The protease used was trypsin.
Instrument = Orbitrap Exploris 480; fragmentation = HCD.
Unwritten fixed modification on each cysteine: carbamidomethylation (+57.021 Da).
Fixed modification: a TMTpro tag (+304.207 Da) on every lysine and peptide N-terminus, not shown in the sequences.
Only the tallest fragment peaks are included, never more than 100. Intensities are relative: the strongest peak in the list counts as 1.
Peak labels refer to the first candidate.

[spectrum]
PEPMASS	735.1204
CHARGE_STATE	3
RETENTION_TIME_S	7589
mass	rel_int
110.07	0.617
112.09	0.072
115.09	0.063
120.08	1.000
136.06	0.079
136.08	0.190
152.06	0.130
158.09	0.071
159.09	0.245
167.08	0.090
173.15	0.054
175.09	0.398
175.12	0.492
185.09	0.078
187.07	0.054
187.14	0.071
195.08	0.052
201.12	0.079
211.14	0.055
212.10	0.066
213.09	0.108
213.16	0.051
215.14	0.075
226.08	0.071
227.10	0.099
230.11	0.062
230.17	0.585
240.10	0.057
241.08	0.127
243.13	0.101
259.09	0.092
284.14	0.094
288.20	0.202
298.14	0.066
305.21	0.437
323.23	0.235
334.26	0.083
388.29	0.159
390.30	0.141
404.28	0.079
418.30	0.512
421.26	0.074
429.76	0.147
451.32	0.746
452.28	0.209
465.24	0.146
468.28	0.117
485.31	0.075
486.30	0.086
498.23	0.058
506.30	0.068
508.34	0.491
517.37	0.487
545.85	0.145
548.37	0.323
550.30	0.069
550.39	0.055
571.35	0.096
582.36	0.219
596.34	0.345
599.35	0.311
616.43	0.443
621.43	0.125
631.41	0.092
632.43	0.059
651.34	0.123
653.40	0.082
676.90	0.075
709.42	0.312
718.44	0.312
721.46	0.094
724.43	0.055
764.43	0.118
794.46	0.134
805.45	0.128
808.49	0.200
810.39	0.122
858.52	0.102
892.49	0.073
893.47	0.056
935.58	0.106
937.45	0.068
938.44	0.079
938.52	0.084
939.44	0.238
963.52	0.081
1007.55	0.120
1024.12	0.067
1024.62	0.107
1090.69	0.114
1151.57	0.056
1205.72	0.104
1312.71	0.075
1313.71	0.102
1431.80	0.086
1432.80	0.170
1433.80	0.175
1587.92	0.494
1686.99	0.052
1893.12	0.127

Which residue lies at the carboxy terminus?
That is arginine (R).

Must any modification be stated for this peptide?
No, none to report.

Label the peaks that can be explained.
175.12: y1 +R
1090.69: y6
545.85: y6^2+
1205.72: y7 +D
1587.92: y10 +PWV
794.46: y10^2+
1686.99: y11 +V
418.30: b1 +L
517.37: b2 +V
616.43: b3 +V
158.09: y1-NH3
390.30: a1
498.23: internal PWVD
112.09: immonium R-NH3
159.09: immonium W
305.21: tag ion

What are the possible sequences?
LVVPWVDIQKLER [99%]
Probably co-isolated: YQLVLEEEETIEFVR, 3+, precursor 734.40. Ions: y3 421.26, y4 550.30, b2 596.34, b3 709.42, y6 764.43, b4 808.49, y7 893.47